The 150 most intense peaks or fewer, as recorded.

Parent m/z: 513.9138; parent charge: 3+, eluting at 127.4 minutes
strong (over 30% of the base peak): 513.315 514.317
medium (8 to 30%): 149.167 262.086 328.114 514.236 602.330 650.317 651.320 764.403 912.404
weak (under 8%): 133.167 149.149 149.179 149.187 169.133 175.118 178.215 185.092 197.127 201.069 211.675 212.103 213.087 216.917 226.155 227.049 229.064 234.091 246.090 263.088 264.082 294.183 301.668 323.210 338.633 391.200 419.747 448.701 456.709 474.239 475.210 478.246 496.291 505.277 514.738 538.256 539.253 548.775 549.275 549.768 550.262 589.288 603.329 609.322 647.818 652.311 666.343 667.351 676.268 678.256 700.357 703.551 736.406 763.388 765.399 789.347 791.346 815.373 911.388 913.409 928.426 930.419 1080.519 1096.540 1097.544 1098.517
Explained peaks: 294.183 y2, 505.277 y4, 602.330 y5, 301.668 y5(2+), 1098.517 y9, 549.768 y9(2+), 647.818 y11(2+), 246.090 b2, 678.256 b6, 791.346 b7, 391.200 y3-17, 1080.519 y9-18, 229.064 b2-17, 603.329 y5 13C
Possible identities:
  MNPVPDLFPPNFK, carrying an aluminium ion in place of three protons (+23.958 Da) at an undetermined site (90%)
Neutral mass: 1538.720 Da

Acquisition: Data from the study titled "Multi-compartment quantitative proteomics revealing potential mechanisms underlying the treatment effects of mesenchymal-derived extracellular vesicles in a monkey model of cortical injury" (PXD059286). Sampled organism(s): Macaca mulatta. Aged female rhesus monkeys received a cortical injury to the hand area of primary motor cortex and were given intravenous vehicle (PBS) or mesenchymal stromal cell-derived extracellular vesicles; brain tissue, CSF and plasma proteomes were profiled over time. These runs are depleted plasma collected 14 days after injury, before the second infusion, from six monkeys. Sample details: material: depleted plasma; health: cortical injury of primary motor cortex; time: 14 days after injury (before second infusion). Protease used: trypsin. The instrument in this experiment was Orbitrap Fusion Lumos; ions were fragmented by HCD.